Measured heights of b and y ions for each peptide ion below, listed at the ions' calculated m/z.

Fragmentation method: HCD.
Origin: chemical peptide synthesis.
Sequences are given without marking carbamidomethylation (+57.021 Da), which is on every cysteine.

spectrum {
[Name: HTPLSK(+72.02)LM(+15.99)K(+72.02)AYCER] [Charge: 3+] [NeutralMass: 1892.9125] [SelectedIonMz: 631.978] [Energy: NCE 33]
"Mass","Relative","label"
"175.1190","40","y1"
"239.1139","100","b2"
"304.1616","14","y2"
"368.7030","9","b6(2+)"
"425.2451","5","b7(2+)"
"449.2507","29","b4"
"498.7628","3","b8(2+)"
"598.8208","2","b9(2+)"
"634.3394","2","b10(2+)"
"736.3988","61","b6"
"849.4828","41","b7"
"996.5182","30","b8"
"1196.6344","3","b9"
"1267.6715","4","b10"
}

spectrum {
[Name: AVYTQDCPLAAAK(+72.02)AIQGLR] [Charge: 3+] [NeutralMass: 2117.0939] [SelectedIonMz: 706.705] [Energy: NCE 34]
"Mass","Relative","label"
"171.1128","15","b2"
"175.1190","37","y1"
"288.2030","9","y2"
"293.6872","1","y5(2+)"
"334.1761","7","b3"
"345.2245","39","y3"
"429.2638","9","y7(2+)"
"435.2238","6","b4"
"464.7823","2","y8(2+)"
"473.2831","36","y4"
"563.2824","3","b5"
"586.3671","58","y5"
"640.8879","3","y12(2+)"
"657.4042","100","y6"
"678.3093","4","b6"
"857.5203","58","y7"
"892.9698","3","y16(2+)"
"928.5574","60","y8"
"935.3928","5","b8"
"999.5945","62","y9"
"1070.6317","43","y10"
"1183.7157","7","y11"
"1280.7686","17","y12"
}

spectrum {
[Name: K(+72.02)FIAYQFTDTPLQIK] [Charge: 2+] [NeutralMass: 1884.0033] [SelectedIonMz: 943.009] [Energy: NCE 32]
"Mass","Relative","label"
"147.1128","36","y1"
"260.1969","15","y2"
"348.1918","100","b2"
"388.2554","17","y3"
"461.2758","78","b3"
"532.3130","23","b4"
"536.2791","4","b8(2+)"
"598.3923","85","y5"
"677.3561","18","y11(2+)"
"695.3763","29","b5"
"749.3848","4","b12(2+)"
"814.4669","3","y7"
"915.5146","30","y8"
"970.5033","17","b7"
"1062.5830","30","y9"
"1353.7048","15","y11"
"1384.6783","8","b11"
"1424.7421","10","y12"
}

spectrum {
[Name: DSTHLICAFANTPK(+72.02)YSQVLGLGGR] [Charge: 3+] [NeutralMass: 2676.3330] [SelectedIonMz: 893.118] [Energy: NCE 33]
"Mass","Relative","label"
"175.1190","14","y1"
"232.1404","6","y2"
"289.1619","25","y3"
"402.2459","9","y4"
"441.1729","21","b4"
"459.2674","35","y5"
"554.2569","44","b5"
"558.7607","2","b10(2+)"
"572.3515","37","y6"
"667.3409","28","b6"
"671.4199","23","y7"
"673.8750","34","y12(2+)"
"799.4785","14","y8"
"886.5105","53","y9"
"1049.5739","63","y10"
"1249.6899","21","y11"
"1346.7427","100","y12"
"1447.7904","5","y13"
"1561.8333","6","y14"
}

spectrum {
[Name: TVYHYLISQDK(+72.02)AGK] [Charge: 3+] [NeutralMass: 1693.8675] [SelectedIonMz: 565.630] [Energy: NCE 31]
"Mass","Relative","label"
"147.1128","27","y1"
"201.1234","36","b2"
"204.1343","43","y2"
"251.1264","1","b4(2+)"
"275.1714","35","y3"
"295.6609","1","y5(2+)"
"332.6581","3","b5(2+)"
"359.6901","2","y6(2+)"
"364.1867","1","b3"
"389.2001","11","b6(2+)"
"403.2061","10","y7(2+)"
"445.7422","2","b7(2+)"
"475.2875","38","y4"
"501.2456","25","b4"
"590.3144","64","y5"
"597.8219","1","y10(2+)"
"664.3090","46","b5"
"666.3513","10","y11(2+)"
"718.3730","38","y6"
"746.3776","1","b12(2+)"
"747.8830","11","y12(2+)"
"777.3930","76","b6"
"797.4172","1","y13(2+)"
"805.4050","100","y7"
"890.4771","20","b7"
"918.4891","22","y8"
"977.5091","1","b8"
"1031.5731","8","y9"
"1105.5676","1","b9"
"1194.6365","23","y10"
"1220.5946","2","b10"
"1331.6954","1","y11"
}

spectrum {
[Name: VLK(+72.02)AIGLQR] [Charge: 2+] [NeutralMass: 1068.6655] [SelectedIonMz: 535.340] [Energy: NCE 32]
"Mass","Relative","label"
"175.1190","35","y1"
"213.1598","18","b2"
"299.2021","1","b5(2+)"
"303.1775","5","y2"
"413.2758","29","b3"
"416.2616","5","y3"
"429.2638","18","y7(2+)"
"448.2842","2","b8(2+)"
"473.2831","51","y4"
"484.3130","8","b4"
"485.8058","12","y8(2+)"
"586.3671","49","y5"
"657.4042","100","y6"
"767.5026","1","b7"
"857.5203","82","y7"
"895.5612","1","b8"
"970.6044","7","y8"
}